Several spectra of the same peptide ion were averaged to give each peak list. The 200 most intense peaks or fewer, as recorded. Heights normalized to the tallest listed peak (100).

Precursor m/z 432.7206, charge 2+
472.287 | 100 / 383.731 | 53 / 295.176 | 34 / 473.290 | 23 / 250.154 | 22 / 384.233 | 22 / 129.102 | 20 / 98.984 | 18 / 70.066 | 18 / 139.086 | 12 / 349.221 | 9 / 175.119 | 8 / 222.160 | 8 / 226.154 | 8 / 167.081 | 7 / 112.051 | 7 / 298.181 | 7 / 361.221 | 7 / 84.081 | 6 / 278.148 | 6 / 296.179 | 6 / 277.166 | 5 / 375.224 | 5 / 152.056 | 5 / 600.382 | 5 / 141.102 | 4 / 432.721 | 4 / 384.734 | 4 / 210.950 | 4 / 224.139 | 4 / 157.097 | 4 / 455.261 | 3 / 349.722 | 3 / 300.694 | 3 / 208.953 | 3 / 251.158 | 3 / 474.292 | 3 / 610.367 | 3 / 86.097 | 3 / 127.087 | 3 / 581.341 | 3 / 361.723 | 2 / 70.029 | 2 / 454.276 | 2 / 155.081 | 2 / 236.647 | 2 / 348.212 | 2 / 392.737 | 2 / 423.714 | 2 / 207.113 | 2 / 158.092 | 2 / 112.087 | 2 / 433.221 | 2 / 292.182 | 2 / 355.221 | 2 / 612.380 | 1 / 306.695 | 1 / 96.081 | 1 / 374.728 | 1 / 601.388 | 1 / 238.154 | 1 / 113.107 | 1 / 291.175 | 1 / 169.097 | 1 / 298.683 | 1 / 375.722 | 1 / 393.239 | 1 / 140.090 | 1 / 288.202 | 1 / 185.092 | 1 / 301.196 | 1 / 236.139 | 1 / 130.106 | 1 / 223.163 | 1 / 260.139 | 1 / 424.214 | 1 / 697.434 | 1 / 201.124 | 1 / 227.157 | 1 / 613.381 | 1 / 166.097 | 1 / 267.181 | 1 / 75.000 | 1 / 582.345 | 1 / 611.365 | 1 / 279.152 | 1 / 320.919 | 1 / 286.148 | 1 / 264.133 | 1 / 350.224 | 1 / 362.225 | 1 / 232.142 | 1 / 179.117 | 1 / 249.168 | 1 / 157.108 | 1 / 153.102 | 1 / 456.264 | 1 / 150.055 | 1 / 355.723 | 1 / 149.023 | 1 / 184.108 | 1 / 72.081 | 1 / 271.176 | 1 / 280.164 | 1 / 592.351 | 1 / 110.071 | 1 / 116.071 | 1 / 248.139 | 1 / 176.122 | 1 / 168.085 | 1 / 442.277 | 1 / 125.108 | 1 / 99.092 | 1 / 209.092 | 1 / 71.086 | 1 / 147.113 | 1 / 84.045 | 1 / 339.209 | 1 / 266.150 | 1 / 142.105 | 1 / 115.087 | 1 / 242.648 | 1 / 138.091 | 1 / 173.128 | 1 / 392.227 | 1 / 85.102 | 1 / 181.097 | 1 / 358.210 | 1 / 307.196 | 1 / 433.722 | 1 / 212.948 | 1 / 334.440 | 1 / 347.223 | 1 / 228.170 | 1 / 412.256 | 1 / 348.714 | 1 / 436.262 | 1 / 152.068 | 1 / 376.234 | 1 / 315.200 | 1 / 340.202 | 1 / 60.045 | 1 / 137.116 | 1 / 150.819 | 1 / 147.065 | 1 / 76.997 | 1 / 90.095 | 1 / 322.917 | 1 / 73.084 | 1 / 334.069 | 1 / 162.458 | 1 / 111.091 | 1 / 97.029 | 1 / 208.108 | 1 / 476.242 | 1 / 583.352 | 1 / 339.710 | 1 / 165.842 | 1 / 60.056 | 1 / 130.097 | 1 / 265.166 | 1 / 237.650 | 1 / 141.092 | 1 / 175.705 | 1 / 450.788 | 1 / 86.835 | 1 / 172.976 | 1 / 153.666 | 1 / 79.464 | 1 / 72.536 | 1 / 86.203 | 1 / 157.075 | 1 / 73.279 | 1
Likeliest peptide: S[Phospho]PKPSLR - near certain, 99%
Modified residues: phosphorylation on S1
Explained intensity: 64%
Protein's organism: Mus musculus
Residues the ladder does not order: P4-S5
What each peak is:
175.119,y1
288.202,y2
472.287,y4
236.647,y4++
600.382,y5
300.694,y5++
697.434,y6
349.221,y6++
157.108,y1-H2O
158.092,y1-NH3
271.176,y2-NH3
358.210,y3-NH3
454.276,y4-H2O
455.261,y4-NH3
292.182,y5-NH3++
167.081,b2-H3PO4
295.176,b3-H3PO4
392.227,b4-H3PO4
383.731,parent-H3PO4++
423.714,parent-H2O++
432.721,parent++
157.097,internal-PS-CO
173.128,internal-SL-CO
185.092,internal-PS
201.124,internal-SL
226.154,internal-PK
280.164,internal-PSL-H2O
298.181,internal-PSL
60.045,S immonium
70.066,P immonium
84.081,K-NH3 immonium
86.097,L/I immonium
112.087,R-NH3 immonium
168.085,b2-H3PO4 13C
176.122,y1 13C
227.157,internal-PK 13C
296.179,b3-H3PO4 13C
301.196,y5++ 13C
349.722,y6++ 13C
350.224,y6++ 13C2
384.233,parent-H3PO4++ 13C
384.734,parent-H3PO4++ 13C2
424.214,parent-H2O++ 13C
433.221,parent++ 13C
433.722,parent++ 13C2
456.264,y4-NH3 13C
473.290,y4 13C
474.292,y4 13C2
601.388,y5 13C

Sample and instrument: The sample analysed here came from Mus musculus. Which fragmentation method? HCD.